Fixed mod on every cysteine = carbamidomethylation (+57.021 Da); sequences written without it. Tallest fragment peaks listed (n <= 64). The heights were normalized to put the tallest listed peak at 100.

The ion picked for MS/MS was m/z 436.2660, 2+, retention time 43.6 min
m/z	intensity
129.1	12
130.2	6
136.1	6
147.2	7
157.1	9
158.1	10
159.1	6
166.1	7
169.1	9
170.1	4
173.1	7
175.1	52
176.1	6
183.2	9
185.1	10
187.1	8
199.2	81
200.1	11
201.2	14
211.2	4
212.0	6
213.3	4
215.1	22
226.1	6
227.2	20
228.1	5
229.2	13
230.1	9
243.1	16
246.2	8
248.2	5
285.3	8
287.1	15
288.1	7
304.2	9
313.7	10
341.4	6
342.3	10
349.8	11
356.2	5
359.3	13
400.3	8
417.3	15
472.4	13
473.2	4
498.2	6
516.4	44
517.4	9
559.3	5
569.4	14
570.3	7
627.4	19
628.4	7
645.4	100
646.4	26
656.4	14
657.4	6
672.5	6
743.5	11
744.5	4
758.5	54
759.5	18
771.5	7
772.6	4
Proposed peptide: ILEVIER (99%)
Chemical formula: C39H70N10O12 | Monoisotopic mass: 870.5175 Da | Share of listed intensity explained: 53% | Backbone bonds with an ion: 6 of 6 | From protein: L-lysine-epsilon aminotransferase (lat, I7FH82) | Observed mass: 870.517 Da
Labelled peaks: {"645.4": "y5", "199.2": "a2", "758.5": "y6", "175.1": "y1", "516.4": "y4", "646.4": "y5 13C", "227.2": "b2", "627.4": "y5-H2O", "759.5": "y6 13C", "417.3": "y3", "304.2": "y2", "157.1": "y1-H2O", "517.4": "y4 13C", "400.3": "y3-NH3", "356.2": "b3"}

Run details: The sample was taken from Mycolicibacterium smegmatis. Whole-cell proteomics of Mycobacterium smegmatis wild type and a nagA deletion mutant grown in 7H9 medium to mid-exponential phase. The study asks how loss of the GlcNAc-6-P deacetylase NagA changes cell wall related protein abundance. Sample conditions: material: whole cells; medium: Middlebrook 7H9; time: mid-exponential phase (OD600 0.8); genotype: wild type. The peptides come from proteins digested with trypsin. Run on Orbitrap Fusion. MS2 resolution: low (0.5 m/z tolerance).